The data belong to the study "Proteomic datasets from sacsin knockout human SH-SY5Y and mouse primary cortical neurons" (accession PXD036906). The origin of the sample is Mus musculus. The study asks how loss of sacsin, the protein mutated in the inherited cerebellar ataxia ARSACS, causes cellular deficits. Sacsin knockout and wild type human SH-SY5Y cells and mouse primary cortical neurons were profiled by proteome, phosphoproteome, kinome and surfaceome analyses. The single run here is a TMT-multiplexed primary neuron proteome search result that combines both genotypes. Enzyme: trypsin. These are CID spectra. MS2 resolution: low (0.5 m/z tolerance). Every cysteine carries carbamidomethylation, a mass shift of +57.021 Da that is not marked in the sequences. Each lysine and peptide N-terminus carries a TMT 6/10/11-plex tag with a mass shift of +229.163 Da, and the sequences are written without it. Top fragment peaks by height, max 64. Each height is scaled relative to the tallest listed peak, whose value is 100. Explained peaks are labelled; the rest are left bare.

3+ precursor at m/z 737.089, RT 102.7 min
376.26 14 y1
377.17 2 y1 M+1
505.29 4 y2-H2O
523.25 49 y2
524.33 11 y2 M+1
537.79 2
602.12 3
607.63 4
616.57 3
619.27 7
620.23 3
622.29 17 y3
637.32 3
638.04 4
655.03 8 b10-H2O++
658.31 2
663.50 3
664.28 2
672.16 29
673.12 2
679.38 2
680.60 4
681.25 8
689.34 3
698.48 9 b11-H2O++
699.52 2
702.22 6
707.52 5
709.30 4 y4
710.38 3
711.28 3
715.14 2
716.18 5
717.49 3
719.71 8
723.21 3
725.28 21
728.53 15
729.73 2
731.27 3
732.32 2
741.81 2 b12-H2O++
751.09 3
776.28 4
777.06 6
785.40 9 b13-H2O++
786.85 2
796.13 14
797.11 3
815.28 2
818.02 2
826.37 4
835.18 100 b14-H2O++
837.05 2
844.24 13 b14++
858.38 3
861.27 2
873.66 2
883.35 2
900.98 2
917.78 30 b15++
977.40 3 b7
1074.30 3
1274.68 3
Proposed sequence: TTLVYGIFTTSSSVFK - 0.99
Monoisotopic mass: 2208.2448 Da
Intensity explained: 55%
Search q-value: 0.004
Organism: Mus musculus
Measured neutral mass: 2208.245 Da
Residues whose order the peaks leave open: T1-I7, F8-S12